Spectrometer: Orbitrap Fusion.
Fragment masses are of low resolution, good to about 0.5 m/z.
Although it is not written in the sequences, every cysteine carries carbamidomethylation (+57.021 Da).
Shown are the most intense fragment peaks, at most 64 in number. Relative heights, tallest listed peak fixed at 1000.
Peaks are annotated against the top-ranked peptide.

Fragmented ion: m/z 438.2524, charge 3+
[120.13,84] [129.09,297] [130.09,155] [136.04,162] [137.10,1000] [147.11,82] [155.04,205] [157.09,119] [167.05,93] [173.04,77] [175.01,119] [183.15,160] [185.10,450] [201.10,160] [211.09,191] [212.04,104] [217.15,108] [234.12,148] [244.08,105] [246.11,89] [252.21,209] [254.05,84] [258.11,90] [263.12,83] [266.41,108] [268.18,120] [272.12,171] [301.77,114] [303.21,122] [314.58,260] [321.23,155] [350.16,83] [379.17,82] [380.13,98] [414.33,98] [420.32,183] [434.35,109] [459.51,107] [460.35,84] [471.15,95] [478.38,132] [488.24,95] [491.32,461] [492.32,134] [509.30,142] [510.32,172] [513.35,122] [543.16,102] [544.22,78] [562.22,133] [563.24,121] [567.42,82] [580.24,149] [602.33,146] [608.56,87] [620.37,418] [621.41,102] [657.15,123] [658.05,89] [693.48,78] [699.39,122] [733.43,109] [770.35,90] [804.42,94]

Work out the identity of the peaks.
185.10 -> y1 +R(+10.01), 321.23 -> y2 +K(+8.01), 420.32 -> y3 +V, 491.32 -> y4 +A, 620.37 -> y5 +E, 733.43 -> y6 +L, 252.21 -> b2 +K(+8.01)D, 380.13 -> b3 +Q, 509.30 -> b4 +E, 580.24 -> b5 +A, 693.48 -> b6 +L, 303.21 -> y2-H2O, 234.12 -> b2-H2O, 562.22 -> b5-H2O, 804.42 -> y7 or b7-H2O, 492.32 -> y4 isotope, 621.41 -> y5 isotope

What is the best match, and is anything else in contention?
- K(+8.01)DQEALEAVK(+8.01)R(+10.01) [0.99]